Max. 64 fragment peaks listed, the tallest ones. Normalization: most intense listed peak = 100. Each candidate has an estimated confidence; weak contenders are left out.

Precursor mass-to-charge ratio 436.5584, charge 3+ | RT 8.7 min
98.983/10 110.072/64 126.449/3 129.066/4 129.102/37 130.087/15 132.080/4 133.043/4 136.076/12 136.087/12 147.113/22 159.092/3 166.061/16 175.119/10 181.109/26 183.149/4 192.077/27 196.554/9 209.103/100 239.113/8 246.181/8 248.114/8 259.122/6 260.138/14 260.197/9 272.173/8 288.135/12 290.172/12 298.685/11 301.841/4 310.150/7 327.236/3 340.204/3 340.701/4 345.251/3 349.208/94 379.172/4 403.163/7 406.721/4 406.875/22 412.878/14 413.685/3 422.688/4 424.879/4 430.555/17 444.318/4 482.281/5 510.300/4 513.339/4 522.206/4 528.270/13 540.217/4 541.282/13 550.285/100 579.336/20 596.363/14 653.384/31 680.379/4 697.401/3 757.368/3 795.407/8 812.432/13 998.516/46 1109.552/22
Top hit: AHTWDTPARPR (confidence 0.99)
Mods: none | Theoretical neutral mass: 1306.6531 Da | Precursor mass error: +0.2 ppm | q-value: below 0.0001 | Species: Sordaria macrospora | Observed mass: 1306.653 Da
Assigned peaks:
* 110.072 = imm(H)
* 159.092 = imm(W)
* 175.119 = y1
* 181.109 = a2
* 209.103 = b2
* 239.113 = int HT
* 260.138 = int TW-CO
* 272.173 = y2
* 288.135 = int TW
* 290.172 = y5-NH3^2+
* 298.685 = y5^2+
* 310.150 = b3
* 340.204 = y6-H2O^2+
* 349.208 = y6^2+
* 403.163 = int TWD
* 406.721 = y7^2+
* 412.878 = y10^3+
* 430.555 = precursor-H2O^3+
* 482.281 = y4-NH3
* 540.217 = int HTWD
* 541.282 = y9-H2O^2+
* 550.285 = y9^2+
* 579.336 = y5-NH3
* 596.363 = y5
* 680.379 = y6-NH3
* 795.407 = y7-NH3
* 812.432 = y7
* 998.516 = y8

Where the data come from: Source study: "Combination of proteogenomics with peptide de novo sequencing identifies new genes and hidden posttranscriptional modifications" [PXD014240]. organism=Sordaria macrospora. Conditions of this sample: strain: R19027 (wild type); genotype: wild type; genome: PRJNA391581; material: mycelium; time: 7 days; medium: BMM liquid medium; method: trypsin digestion, pH 8. Protease: trypsin.